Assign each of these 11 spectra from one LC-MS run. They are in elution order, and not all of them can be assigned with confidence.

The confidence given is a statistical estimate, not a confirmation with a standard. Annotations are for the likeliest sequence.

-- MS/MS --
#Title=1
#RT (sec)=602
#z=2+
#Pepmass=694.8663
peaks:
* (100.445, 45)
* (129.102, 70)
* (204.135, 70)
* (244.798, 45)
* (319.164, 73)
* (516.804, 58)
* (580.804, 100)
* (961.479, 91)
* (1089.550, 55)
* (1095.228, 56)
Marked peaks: y2 204.14, y3 319.16, y9 961.48, y11++ 580.80, y1-H2O 129.10
Peptide call: VEAKEDSIVVDGK
Confidence: 90%

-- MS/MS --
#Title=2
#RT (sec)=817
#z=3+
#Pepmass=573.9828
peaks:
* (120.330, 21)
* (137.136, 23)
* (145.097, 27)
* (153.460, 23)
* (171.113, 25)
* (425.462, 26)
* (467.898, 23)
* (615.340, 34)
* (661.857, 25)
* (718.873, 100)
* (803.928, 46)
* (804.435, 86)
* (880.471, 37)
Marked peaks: y6 615.34, y8 880.47, y14++ 718.87, y16++ 803.93, b2 171.11, y16++ iso1 804.44
Peptide call: IGIDGSVVVHQPAGKDK
Confidence: 90%

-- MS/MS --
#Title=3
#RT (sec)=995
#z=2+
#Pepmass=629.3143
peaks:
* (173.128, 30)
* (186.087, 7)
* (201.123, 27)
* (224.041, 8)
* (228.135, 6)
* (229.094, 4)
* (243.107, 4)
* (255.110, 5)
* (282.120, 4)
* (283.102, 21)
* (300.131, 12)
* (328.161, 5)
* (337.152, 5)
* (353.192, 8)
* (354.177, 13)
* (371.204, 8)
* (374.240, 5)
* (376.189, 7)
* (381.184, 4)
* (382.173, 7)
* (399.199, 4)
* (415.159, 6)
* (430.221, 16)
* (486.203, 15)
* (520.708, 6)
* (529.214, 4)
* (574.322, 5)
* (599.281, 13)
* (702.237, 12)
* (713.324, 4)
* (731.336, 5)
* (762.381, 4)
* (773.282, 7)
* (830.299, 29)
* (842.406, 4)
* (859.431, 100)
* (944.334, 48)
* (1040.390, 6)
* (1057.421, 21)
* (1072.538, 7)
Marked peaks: y3 374.24, y5 574.32, y7 762.38, y8 859.43, y8++ 430.22, y11 1072.54, b2 186.09, b3 243.11, b4 300.13, b5 399.20, y8-NH3 842.41, b4-H2O 282.12, b4-NH3 283.10, b5-H2O 381.18, b5-NH3 382.17, a5 371.20, internal IN 228.14, internal NGG 229.09, internal NGGV 328.16, internal PGMEA 486.20
Peptide call: ANGGVPGMEAINK
Confidence: 99%

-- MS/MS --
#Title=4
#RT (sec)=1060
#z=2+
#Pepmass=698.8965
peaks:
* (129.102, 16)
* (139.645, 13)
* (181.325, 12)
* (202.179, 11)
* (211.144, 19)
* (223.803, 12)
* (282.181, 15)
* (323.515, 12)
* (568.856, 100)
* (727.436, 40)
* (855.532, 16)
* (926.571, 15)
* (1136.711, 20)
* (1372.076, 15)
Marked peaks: y7 727.44, y8 855.53, y9 926.57, y11 1136.71, y11++ 568.86, y1-H2O 129.10, internal PL 211.14, internal PLA 282.18
Peptide call: MEPLAKPAIEAVK
Confidence: 90%

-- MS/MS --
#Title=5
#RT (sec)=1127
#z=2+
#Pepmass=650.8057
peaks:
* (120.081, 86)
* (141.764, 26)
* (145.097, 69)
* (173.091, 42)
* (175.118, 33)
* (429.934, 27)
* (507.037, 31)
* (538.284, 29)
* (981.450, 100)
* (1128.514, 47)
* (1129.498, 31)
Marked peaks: y4 538.28, y9 981.45, y10 1128.51, b2 173.09, a2 145.10, imm F 120.08
Peptide call: TAFGDDGVYVEK
Confidence: 90%

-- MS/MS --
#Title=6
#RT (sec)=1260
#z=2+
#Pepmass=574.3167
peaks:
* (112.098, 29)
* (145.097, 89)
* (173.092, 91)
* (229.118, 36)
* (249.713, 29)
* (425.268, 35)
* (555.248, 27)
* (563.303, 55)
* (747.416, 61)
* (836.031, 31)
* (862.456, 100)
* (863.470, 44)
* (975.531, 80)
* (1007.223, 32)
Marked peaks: y5 563.30, y7 747.42, y8 862.46, y9 975.53, b2 173.09, a2 145.10, internal ID 229.12
Peptide call: TAIDAIELSSK
Confidence: 90%

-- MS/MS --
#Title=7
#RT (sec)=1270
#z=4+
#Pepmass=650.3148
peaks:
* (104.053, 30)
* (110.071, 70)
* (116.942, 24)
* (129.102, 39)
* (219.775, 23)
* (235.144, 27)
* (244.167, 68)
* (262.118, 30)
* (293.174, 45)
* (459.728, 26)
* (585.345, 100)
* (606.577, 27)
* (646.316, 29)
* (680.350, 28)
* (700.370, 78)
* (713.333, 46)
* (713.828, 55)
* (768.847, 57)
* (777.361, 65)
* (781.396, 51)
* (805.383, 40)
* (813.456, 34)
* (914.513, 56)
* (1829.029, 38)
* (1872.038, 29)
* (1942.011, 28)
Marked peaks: y5 585.35, y5++ 293.17, y6 700.37, y7 813.46, y8 914.51, y14++ 805.38, b7 781.40, b8++ 459.73, b13++ 713.33, b14++ 777.36, y1-H2O 129.10, b14-NH3++ 768.85, imm M 104.05, imm H 110.07
Peptide call: KGYMTTVHAYTGDQMTLDGPQRK
Confidence: 90%

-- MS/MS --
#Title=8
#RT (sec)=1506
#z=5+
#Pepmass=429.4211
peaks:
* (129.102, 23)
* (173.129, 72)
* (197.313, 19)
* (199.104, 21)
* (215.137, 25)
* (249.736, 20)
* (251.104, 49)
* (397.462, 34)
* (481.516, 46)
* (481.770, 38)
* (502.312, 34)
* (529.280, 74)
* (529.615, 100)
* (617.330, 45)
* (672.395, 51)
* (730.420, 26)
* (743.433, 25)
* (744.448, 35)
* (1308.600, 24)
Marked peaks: y4 502.31, y5 617.33, y6 730.42, a2 251.10
Peptide call: DYSSHKENPLELLDAQKR
Confidence: 60%
Lower-ranked matches: something else, probability 40%

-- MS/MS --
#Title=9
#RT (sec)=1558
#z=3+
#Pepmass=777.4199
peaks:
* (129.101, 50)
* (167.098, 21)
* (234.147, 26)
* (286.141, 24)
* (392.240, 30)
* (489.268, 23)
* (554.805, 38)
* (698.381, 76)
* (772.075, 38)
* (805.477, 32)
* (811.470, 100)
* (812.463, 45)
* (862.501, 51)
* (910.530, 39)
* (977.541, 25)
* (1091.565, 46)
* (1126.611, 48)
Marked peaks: y2 234.15, y8 805.48, y9 862.50, y10 977.54, y10++ 489.27, y11 1091.57, b3 286.14, b7 698.38, b8 811.47, b9 910.53, b11 1126.61, y1-H2O 129.10, b11-H2O++ 554.81
Peptide call: LGDKVNAIVTDLNDGSGSVKLSK
Confidence: 90%

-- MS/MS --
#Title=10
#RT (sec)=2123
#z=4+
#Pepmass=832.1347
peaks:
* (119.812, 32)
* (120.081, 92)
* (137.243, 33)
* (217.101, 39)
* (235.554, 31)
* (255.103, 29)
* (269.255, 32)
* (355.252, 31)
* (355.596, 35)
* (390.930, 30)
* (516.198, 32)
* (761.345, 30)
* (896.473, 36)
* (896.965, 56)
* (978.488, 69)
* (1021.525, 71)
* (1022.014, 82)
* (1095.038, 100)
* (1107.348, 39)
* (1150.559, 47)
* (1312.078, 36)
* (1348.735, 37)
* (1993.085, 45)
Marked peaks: y16++ 896.47, y18++ 1021.53, y19++ 1095.04, b2 217.10, y20-NH3++ 1150.56, imm F 120.08
Peptide call: LCEEGENSFQFSYEDDMSIKDKINAIATK
Confidence: 60%
Lower-ranked matches: something else, probability 40%

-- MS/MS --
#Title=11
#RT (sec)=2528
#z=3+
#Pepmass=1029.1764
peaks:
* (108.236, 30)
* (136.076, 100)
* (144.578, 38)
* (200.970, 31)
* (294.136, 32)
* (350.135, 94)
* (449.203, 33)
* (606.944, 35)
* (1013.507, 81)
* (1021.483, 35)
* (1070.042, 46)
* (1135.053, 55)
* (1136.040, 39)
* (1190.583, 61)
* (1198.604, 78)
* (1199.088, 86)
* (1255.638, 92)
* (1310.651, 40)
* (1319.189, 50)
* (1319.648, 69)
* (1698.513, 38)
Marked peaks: y17++ 1013.51, y18++ 1070.04, y20++ 1198.60, y22++ 1319.19, b3 350.14, b4 449.20, y22-NH3++ 1310.65, b10-NH3 1190.58, imm Y 136.08
Peptide call: EGYVQIQEIFLETAANEKEHAEVFYK
Confidence: 60%
Lower-ranked matches: something else, probability 40%

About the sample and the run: The sample was sourced from Eubacterium maltosivorans. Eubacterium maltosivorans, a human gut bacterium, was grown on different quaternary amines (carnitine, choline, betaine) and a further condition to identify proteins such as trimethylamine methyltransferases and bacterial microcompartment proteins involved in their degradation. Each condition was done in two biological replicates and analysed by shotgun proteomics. Sample conditions: material: cells; medium: basal medium with 2.5 g/L peptone and 2.5 g/L yeast extract; time: late exponential phase. Proteolysis: trypsin. Fragmentation: HCD; instrument: Orbitrap Exploris 480.